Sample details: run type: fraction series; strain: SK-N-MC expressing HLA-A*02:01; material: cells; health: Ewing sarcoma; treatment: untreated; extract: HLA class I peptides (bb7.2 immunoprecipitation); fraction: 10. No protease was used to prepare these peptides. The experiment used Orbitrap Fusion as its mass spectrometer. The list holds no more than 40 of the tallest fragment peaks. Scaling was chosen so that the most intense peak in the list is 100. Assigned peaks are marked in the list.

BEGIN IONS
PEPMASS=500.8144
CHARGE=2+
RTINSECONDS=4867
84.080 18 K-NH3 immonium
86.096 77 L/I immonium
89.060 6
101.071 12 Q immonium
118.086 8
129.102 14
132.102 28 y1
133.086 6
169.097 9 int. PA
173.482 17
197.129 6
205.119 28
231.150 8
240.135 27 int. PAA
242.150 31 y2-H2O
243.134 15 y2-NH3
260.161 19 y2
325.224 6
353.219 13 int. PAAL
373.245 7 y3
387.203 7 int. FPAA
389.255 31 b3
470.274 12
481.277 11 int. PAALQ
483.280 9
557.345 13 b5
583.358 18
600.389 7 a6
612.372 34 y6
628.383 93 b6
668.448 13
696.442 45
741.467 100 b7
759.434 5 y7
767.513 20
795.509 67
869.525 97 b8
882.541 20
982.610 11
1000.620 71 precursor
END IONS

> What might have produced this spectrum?
KIFPAALQL, 0.99

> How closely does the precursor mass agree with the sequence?
+2.5 ppm, based on a calculated m/z of 500.8131.

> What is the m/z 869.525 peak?
The identity of the m/z 869.525 peak is b8: the first 8 residues (KIFPAALQ), charge 1+.

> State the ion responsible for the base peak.
m/z 741.467 corresponds to b7, i.e. the first 7 residues (KIFPAAL), charge 1+.

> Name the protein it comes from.
Trifunctional purine biosynthetic protein adenosine-3 (GART, P22102), residues 982 to 990.